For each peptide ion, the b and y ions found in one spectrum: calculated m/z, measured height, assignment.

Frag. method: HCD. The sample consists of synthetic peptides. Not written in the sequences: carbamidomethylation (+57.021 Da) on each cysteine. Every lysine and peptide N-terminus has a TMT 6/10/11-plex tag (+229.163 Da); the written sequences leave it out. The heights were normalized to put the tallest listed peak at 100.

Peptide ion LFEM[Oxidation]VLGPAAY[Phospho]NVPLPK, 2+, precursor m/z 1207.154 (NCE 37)
343.2543:13 b_1
376.2757:8 y_1
473.3285:100 y_2
490.3227:8 b_2
586.4125:3 y_3
619.3653:18 b_3
683.4653:47 y_4
766.4007:10 b_4
782.5338:5 y_5
865.4691:10 b_5
896.5767:2 y_6
978.5532:9 b_6
1035.5746:7 b_7
1203.6646:3 b_9
1274.7017:1 b_10
1378.7333:2 y_10
1435.7548:2 y_11
1548.8389:1 y_12

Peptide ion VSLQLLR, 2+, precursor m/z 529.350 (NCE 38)
175.1190:12 y_1
288.2030:1 y_2
329.2386:2 b_1
401.2871:1 y_3
416.2707:2 b_2
529.3456:100 y_4
642.4297:1 y_5
657.4133:9 b_4
729.4617:4 y_6
770.4974:5 b_5
883.5814:2 b_6

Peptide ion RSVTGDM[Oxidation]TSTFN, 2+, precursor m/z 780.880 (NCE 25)
133.0608:9 y_1
280.1292:24 y_2
381.1768:7 y_3
386.2713:5 b_1
423.2375:33 b_6^2
468.2089:4 y_4
473.3033:1 b_2
496.7552:5 b_7^2
547.2791:7 b_8^2
569.2566:2 y_5
572.3718:6 b_3
590.7951:19 b_9^2
641.3190:54 b_10^2
673.4194:3 b_4
714.8531:100 b_11^2
716.2920:17 y_6
730.4409:2 b_5
845.4678:33 b_6
989.3881:1 y_9
992.5032:1 b_7
1093.5509:2 b_8
1180.5830:3 b_9
1281.6306:3 b_10

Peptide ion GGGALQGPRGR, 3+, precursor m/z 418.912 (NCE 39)
175.1190:25 y_1
232.1404:11 y_2
243.1508:4 y_4^2
271.6615:6 y_5^2
287.1917:2 b_1
335.6908:4 y_6^2
344.2131:3 b_2
401.2346:28 b_3
456.2621:5 y_9^2
472.2717:100 b_4
484.7729:6 y_10^2
542.3157:8 y_5
585.3558:26 b_5
670.3743:3 y_6
713.4144:4 b_6
770.4358:2 b_7
783.4584:2 y_7

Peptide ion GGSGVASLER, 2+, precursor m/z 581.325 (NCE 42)
175.1190:100 y_1
287.1917:7 b_1
304.1616:7 y_2
344.2131:5 b_2
417.2456:5 y_3
431.2452:6 b_3
488.2666:31 b_4
504.2776:3 y_4
575.3148:6 y_5
587.3350:45 b_5
658.3721:39 b_6
674.3832:3 y_6
731.4046:4 y_7
745.4042:43 b_7
818.4366:2 y_8
858.4882:7 b_8
875.4581:5 y_9
987.5308:14 b_9

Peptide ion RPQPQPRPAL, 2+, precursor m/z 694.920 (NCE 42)
300.1918:27 y_3
386.2713:58 b_1
418.7506:13 b_5^2
467.2770:5 b_6^2
545.3276:26 b_7^2
553.3456:11 y_5
611.3827:7 b_3
778.4570:21 y_7
836.4940:16 b_5
933.5468:5 b_6
1003.5684:100 y_9

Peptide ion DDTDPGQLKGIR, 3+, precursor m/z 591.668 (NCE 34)
175.1190:5 y_1
345.1971:2 b_1
460.2241:5 b_2
549.3533:100 y_8^2
561.2718:2 b_3
657.3906:1 y_10^2
676.2987:45 b_4

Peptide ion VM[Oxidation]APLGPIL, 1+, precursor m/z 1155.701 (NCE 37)
245.1860:6 y_2
329.2386:100 b_1
342.2387:23 y_3
399.2602:20 y_4
476.2740:85 b_2
512.3442:3 y_5
547.3112:45 b_3
609.3970:32 y_6
644.3639:10 b_4
680.4341:6 y_7
757.4479:11 b_5
814.4694:11 b_6

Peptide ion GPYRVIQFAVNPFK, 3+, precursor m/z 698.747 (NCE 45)
287.1917:19 b_1
352.2081:39 b_4^2
376.2757:100 y_1
522.3136:65 b_7^2
523.3442:55 y_2
547.3077:18 b_3
595.8478:41 b_8^2
620.3969:97 y_3
631.3664:40 b_9^2
734.4398:29 y_4
737.9221:16 b_11^2
774.4666:12 y_11^2
786.4484:18 b_12^2
915.5613:13 b_6
1474.8368:12 b_11

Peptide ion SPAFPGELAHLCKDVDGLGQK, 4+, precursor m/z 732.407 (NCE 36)
317.2022:30 b_1
376.2757:72 y_1
485.2921:26 b_3
504.3343:11 y_2
561.3558:46 y_3
610.0099:33 y_12^3
618.8323:28 b_10^2
623.0149:6 b_13^3
632.3605:100 b_4
661.3572:30 b_14^3
671.3836:15 y_14^3
675.3744:17 b_11^2
694.3800:9 b_15^3
709.4244:16 y_9^2
729.4133:8 b_5
731.4613:60 y_5
751.7294:15 b_17^3
765.7559:15 y_17^3
786.4348:18 b_6
789.4397:87 y_10^2
808.4313:9 b_19^3
845.9818:66 y_11^2
846.4882:81 y_6
914.5112:57 y_12^2
915.4774:72 b_7
945.5566:26 y_7
950.0298:33 y_13^2
1028.5614:27 b_8
1060.5836:9 y_8
1099.5985:55 b_9
1148.1302:15 y_17^2